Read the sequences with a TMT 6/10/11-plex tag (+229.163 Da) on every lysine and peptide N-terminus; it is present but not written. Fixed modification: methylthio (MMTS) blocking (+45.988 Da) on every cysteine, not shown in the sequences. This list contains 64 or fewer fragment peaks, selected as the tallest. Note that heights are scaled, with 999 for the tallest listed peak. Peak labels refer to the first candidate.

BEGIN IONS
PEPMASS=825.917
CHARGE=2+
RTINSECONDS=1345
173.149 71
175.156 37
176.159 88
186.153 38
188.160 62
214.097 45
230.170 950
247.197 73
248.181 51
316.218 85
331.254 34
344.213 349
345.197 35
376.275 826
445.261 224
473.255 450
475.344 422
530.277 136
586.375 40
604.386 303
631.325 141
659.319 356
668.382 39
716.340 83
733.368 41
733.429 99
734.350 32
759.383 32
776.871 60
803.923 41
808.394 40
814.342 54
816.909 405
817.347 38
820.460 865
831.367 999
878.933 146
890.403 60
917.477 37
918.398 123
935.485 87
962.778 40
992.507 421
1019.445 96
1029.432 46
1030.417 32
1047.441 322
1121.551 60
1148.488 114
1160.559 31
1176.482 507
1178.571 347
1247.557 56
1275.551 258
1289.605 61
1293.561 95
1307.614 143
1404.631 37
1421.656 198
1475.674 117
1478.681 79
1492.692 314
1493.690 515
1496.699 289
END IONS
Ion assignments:
cleaved tag: 230.170
a1: 316.218
b1: 344.213
y1: 376.275
a2: 445.261
b2: 473.255
y2: 475.344
b3: 530.277
y3-H2O: 586.375
y3: 604.386
a4: 631.325
b4: 659.319
b5: 716.340
y4: 733.429
b6-NH3: 814.342
parent-H2O^2+: 816.909
y5: 820.460
b6: 831.367
a7: 890.403
y6-H2O: 917.477
b7: 918.398
y6: 935.485
y7: 992.507
a8: 1019.445
b8-H2O: 1029.432
b8-NH3: 1030.417
b8: 1047.441
y8: 1121.551
a9: 1148.488
y9-H2O: 1160.559
b9: 1176.482
y9: 1178.571
a10: 1247.557
b10: 1275.551
y10-H2O: 1289.605
y10: 1307.614
Proposed sequence: NEGEGDSEEVK, probability 0.99
Mods: only the fixed ones; Molecular formula: C62[13C]8H113N15[15N]2O28; Matched intensity: 78%; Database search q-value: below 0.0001; Protein match: CAAX prenyl protease 1 homolog (Zmpste24, Q80W54); Position in protein: 304-314; Taxon: Mus musculus; Neutral mass: 1649.819 Da

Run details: The analysed material came from Mus musculus. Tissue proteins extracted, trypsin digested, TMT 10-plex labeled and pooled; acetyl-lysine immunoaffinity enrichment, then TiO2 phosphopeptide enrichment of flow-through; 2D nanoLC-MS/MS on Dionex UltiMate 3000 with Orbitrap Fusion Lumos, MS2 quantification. The sample: strain: C57BL/6J; material: quadriceps muscle; extract: TiO2 phosphopeptide enrichment (acetyl-lysine flow-through); sex: male; mixed groups: young, aged, aged + Corylin, pooled reference. Peptides were generated by digestion with trypsin. Mass spectrometer: Orbitrap Fusion Lumos.